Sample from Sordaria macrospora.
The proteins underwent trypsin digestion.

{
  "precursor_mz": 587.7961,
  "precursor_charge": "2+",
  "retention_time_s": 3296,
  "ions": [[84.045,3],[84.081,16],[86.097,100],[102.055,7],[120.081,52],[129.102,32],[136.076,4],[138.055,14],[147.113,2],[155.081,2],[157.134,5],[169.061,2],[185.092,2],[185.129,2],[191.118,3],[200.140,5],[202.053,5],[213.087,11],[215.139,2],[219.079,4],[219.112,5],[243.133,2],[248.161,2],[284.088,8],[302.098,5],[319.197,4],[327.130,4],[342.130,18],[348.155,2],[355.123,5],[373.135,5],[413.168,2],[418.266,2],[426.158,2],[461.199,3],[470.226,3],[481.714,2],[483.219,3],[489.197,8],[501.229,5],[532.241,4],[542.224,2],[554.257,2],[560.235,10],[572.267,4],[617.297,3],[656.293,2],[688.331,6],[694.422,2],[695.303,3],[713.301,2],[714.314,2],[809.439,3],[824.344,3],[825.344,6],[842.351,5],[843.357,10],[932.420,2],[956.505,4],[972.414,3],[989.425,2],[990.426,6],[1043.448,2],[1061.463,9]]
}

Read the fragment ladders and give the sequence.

Precursor (2+) at m/z 587.7961: neutral mass 1173.578 Da.

y ions in order from the C-terminus, measured from water plus a proton (19.018):
y1 147.113: +128.095 = K
y2 248.161: +101.048 = T
y3 319.197: +71.036 = A
y4 418.266: +99.069 = V
y6 694.422: +276.156 = possibly L/I + Y
y7 809.439: +115.017 = D
y8 956.505: +147.066 = F
From the last y ion up to MH+: 218.08 = possibly A + M(+15.99), or M + S

Partial sequence: [gap 218.08]FD[gap 276.156]VATK.

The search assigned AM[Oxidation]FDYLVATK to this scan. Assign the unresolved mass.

Gap 218.08 -> AM[Oxidation] (218.073)
Gap 276.156 -> YL (276.147)
Calculated mass 1173.574 Da; observed 1173.578 Da.

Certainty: very strong
Annotation:
mz,ion
147.113,y1
248.161,y2
319.197,y3
418.266,y4
694.422,y6
809.439,y7
956.505,y8
219.079,b2
129.102,y1-H2O
155.081,b2-CH4SO
84.081,immonium K-NH3
86.097,immonium L/I
120.081,immonium F
136.076,immonium Y